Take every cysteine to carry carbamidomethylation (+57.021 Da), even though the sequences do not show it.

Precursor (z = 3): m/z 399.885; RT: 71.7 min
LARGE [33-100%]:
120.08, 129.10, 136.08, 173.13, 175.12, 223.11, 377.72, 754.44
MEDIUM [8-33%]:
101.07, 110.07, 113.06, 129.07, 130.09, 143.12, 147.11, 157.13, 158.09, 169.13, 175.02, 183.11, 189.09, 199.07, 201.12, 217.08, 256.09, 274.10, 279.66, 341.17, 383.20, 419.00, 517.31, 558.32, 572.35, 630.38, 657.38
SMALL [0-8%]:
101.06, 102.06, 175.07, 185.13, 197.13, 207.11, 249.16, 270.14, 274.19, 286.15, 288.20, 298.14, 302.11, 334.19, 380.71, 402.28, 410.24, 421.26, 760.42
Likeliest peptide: AGDTVPVHVFR
Posterior probability: 0.99
Not ruled out: none in contention
Elemental formula: C54H84N16O15; Monoisotopic mass: 1196.6302 Da; Share of listed intensity explained: 43%; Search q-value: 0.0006; Order not fixed by the main ion series: A1-G2, D3-V5, V9-F10
Matched peaks: y6 = 754.44, F immonium = 120.08, y1 = 175.12, y6++ = 377.72, b2 = 129.07, a2 = 101.07, y4++ = 279.66, H immonium = 110.07, int. GDT = 274.10, y4 = 558.32, int. GDT-H2O = 256.09, y1-NH3 = 158.09, y5 = 657.38, y3 = 421.26, int. PVH = 334.19

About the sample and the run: The protease here was trypsin. Data were collected with HCD fragmentation on Q Exactive HF.